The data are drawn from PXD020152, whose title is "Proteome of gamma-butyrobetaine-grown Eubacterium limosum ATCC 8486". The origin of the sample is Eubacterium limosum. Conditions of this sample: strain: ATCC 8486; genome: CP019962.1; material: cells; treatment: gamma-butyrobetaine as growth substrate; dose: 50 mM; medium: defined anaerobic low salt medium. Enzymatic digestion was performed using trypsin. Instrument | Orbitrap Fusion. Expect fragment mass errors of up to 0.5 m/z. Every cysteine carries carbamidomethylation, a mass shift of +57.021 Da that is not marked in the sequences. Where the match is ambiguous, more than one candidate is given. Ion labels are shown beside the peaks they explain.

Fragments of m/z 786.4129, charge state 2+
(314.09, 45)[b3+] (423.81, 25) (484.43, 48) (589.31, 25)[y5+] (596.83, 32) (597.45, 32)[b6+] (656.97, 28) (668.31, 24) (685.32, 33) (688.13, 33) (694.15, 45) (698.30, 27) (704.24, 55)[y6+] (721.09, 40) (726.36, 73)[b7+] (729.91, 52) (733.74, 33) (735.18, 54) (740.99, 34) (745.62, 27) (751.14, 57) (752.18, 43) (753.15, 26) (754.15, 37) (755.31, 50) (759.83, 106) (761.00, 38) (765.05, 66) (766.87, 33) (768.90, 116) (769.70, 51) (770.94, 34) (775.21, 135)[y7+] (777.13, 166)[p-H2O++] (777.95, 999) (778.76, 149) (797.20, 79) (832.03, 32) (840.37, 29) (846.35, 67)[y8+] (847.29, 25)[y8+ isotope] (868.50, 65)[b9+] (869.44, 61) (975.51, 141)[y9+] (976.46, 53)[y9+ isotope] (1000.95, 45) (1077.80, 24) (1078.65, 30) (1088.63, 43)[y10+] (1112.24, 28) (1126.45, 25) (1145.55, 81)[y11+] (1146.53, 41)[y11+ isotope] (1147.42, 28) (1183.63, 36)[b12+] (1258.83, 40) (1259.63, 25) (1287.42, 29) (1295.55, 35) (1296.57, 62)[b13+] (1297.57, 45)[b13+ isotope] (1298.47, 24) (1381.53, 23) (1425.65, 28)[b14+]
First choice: ALEIGIEAAN[Deamidated]EAIEK
Chance of being right: 0.98
Alternative assignments: none close
Monoisotopic mass: 1570.8090 Da; Mass error: +1.4 ppm; Bonds covered: 11 of 14; Measured neutral mass: 1570.811 Da; Stretches of unproven order: A1-E3, E11-A12